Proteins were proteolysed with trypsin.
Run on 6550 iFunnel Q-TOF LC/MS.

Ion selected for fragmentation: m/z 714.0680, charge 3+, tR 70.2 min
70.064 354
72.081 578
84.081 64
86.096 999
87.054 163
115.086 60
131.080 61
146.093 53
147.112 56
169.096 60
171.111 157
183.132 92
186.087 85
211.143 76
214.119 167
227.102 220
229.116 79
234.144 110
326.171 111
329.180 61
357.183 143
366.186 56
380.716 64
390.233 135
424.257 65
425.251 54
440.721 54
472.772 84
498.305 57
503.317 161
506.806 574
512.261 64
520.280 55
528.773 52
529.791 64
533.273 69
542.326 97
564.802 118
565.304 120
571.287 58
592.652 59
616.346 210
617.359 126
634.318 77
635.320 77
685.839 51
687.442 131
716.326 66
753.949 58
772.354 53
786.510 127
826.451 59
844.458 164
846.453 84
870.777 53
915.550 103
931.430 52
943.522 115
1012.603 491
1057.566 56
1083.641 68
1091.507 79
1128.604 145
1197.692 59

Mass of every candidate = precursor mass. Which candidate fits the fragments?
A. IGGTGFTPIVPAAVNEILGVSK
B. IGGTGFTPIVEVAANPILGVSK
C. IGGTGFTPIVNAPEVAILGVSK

Chosen: C (IGGTGFTPIVNAPEVAILGVSK). A count of matched b and y ions gives 12 for A, 12 for B and 21 for C.

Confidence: secure, 99%
What each peak is: 70.06 is imm(P) | 72.08 is imm(V) | 84.08 is imm(K-NH3) | 86.10 is imm(L/I) | 87.05 is imm(N) | 147.11 is y1 | 169.10 is int(AP) | 171.11 is b2 | 186.09 is int(NA) | 211.14 is int(PI) | 214.12 is int(VN) | 227.10 is int(PE) | 229.12 is int(EV) | 234.14 is y2 | 326.17 is int(PEV) | 329.18 is b4 | 390.23 is y4 | 424.26 is int(PIVN) | 503.32 is y5 | 506.81 is y10 2+ | 533.27 is b6 | 542.33 is y11 2+ | 634.32 is b7 | 687.44 is y7 | 753.95 is y15 2+ | 786.51 is y8 | 826.45 is b9-H2O | 844.46 is b9 | 915.55 is y9 | 943.52 is b10 | 1012.60 is y10 | 1057.57 is b11 | 1083.64 is y11 | 1128.60 is b12 | 1197.69 is y12